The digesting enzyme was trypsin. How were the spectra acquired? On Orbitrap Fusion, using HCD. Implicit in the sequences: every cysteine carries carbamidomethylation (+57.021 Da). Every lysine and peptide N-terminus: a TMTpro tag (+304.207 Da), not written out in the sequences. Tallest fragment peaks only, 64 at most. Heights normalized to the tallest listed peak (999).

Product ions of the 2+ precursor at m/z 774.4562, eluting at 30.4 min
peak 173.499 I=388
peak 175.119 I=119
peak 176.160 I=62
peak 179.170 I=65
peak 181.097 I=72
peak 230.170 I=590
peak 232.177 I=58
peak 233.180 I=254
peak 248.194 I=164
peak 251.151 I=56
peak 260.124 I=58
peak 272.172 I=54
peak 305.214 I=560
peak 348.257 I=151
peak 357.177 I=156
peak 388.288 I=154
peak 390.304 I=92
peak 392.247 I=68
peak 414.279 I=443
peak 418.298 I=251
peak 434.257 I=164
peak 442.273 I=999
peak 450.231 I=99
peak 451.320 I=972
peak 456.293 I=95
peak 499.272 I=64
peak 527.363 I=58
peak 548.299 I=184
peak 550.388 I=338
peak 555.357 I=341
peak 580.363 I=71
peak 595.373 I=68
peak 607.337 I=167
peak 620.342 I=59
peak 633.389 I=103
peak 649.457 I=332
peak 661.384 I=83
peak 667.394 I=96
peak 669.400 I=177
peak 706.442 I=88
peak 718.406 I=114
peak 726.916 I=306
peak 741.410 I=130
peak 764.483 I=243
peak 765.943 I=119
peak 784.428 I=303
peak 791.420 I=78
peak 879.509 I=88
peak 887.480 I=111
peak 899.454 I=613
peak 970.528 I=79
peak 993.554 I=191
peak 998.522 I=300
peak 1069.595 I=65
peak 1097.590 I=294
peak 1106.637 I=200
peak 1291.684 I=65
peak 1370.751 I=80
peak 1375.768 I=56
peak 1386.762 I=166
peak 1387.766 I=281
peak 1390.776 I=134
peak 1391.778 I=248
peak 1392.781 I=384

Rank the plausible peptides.
HLNDDVVK
Certainty: very strong
Could also be: nothing close

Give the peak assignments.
{"b1": 442.273, "y1": 451.320, "b5": 899.454, "tag ion": 305.214, "a1": 414.279, "b2": 555.357, "y2": 550.388, "y3": 649.457, "b4": 784.428, "b6": 998.522, "b7": 1097.590, "y4": 764.483, "y7": 1106.637, "y6": 993.554, "b3": 669.400, "precursor-NH3^2": 765.943, "b5^2": 450.231, "y5": 879.509, "a6": 970.528, "a7": 1069.595, "a2": 527.363}